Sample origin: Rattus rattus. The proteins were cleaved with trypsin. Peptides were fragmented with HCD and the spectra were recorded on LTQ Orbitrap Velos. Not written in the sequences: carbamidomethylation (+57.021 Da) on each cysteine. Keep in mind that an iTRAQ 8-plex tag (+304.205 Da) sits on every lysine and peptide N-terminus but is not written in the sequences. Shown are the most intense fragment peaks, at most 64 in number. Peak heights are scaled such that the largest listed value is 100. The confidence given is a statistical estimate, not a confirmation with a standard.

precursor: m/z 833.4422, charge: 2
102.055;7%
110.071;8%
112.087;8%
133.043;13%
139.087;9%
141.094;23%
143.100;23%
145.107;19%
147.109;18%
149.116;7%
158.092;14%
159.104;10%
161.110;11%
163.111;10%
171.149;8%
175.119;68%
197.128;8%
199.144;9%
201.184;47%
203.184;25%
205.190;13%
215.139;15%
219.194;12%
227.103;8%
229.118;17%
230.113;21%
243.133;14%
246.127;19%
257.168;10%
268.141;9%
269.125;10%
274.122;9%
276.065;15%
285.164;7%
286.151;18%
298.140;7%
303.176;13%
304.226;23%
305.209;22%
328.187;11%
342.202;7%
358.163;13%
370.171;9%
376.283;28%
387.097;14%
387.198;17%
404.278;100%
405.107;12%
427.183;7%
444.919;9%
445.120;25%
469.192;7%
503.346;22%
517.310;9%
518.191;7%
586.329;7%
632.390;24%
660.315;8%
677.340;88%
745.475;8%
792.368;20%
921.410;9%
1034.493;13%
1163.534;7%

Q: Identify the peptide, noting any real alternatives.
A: VVELEDCITQR
Confidence: 99%

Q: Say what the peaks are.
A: 102.055 [E immonium], 112.087 [R-NH3 immonium], 133.043 [C(cam) immonium], 158.092 [y1-NH3+], 175.119 [y1+], 197.128 [internal IT-H2O], 215.139 [internal IT], 229.118 [internal VE], 230.113 [internal TQ], 243.133 [internal EL], 246.127 [internal CI-CO], 274.122 [internal CI], 276.065 [internal DC], 285.164 [y2-H2O+], 286.151 [y2-NH3+], 303.176 [y2+], 305.209 [cleaved tag], 342.202 [internal VEL], 358.163 [internal LED], 376.283 [a1+], 387.097 [internal EDC-H2O], 387.198 [y3-NH3+], 404.278 [b1+], 405.107 [internal EDC], 503.346 [b2+], 517.310 [y4+], 518.191 [internal LEDC], 632.390 [b3+], 660.315 [y5-NH3+], 677.340 [y5+], 745.475 [b4+], 792.368 [y6+], 921.410 [y7+], 1034.493 [y8+], 1163.534 [y9+]

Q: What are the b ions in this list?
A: b1, b2, b3 and b4.